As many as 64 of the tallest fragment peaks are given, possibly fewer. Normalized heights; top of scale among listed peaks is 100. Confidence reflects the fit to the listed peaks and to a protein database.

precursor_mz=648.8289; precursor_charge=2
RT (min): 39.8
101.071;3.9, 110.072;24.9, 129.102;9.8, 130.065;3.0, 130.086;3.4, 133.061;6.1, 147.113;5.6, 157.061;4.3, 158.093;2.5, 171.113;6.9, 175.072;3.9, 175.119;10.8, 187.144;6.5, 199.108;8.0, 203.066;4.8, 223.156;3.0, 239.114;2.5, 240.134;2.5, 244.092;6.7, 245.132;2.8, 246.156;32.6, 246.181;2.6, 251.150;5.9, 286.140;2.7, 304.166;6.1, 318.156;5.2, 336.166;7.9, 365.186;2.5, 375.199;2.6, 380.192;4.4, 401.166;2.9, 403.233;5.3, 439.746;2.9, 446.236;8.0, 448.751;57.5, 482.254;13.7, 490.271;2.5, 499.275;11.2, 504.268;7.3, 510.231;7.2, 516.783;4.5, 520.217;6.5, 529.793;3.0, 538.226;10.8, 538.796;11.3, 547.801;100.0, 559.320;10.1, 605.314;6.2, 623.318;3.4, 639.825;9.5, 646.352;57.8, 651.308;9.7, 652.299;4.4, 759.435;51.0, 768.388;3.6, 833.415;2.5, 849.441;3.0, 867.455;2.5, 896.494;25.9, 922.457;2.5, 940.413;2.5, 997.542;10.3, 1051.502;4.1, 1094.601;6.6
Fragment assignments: 110.072 (H immonium), 158.093 (y1-NH3), 171.113 (internal PT-CO), 175.072 (a2), 175.119 (y1), 199.108 (internal PT), 203.066 (b2), 223.156 (internal HL-CO), 239.114 (internal TH), 246.156 (y2), 251.150 (internal HL), 318.156 (internal PTH-H2O), 336.166 (internal PTH), 375.199 (y3), 401.166 (b4), 439.746 (y8-H2O^2), 446.236 (y4), 448.751 (y8^2), 490.271 (y9-H2O^2), 499.275 (y9^2), 510.231 (a5), 520.217 (b5-H2O), 538.226 (b5), 538.796 (y10-H2O^2), 547.801 (y10^2), 559.320 (y5), 605.314 (y11^2), 623.318 (a6), 639.825 (p-H2O^2), 646.352 (y6), 651.308 (b6), 759.435 (y7), 833.415 (b8-H2O), 896.494 (y8), 922.457 (b9), 997.542 (y9), 1051.502 (b10), 1094.601 (y10)
Rank 1: SDPTHLSLAEAR - 99%
Modifications: none; Precursor mass error: -2.9 ppm; Bond coverage: 11 of 11; Measured neutral mass: 1295.643 Da; Stretches of unproven order: none

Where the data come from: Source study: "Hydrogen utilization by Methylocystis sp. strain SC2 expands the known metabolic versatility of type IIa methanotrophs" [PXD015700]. Derived from Methylocystis hydrogenophila. Sample details: strain: SC2; material: cells. Enzyme: trypsin. Instrument for these spectra: Q Exactive.